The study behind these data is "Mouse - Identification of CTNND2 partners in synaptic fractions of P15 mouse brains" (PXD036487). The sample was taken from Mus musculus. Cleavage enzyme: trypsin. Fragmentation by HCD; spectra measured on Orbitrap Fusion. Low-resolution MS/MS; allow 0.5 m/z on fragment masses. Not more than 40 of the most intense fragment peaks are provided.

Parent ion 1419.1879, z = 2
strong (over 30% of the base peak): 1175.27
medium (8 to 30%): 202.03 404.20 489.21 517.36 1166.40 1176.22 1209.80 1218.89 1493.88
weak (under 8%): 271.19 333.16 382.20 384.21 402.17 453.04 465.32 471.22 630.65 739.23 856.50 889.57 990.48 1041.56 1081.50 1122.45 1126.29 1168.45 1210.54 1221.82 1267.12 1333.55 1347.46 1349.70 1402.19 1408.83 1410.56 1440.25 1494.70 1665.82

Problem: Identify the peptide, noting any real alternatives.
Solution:
#1 NSSLSPGLNTSNGDGSETETTSAILASVK (0.99)

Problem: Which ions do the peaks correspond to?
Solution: b2 (202.03) | b3-H2O (271.19) | y3 (333.16) | b4-H2O (384.21) | b4 (402.17) | y4 (404.20) | b5-H2O (471.22) | b5 (489.21) | y5 (517.36) | b8-NH3 (739.23) | y9 (889.57) | y10 (990.48) | y24-H2O^2+ or y24-NH3^2+ (1166.40) | y24^2+ (1175.27) | y25-H2O^2+ (1209.80) | y25^2+ (1218.89) | y13 (1349.70) | y15 (1493.88) | y15 13C (1494.70) | y17 (1665.82)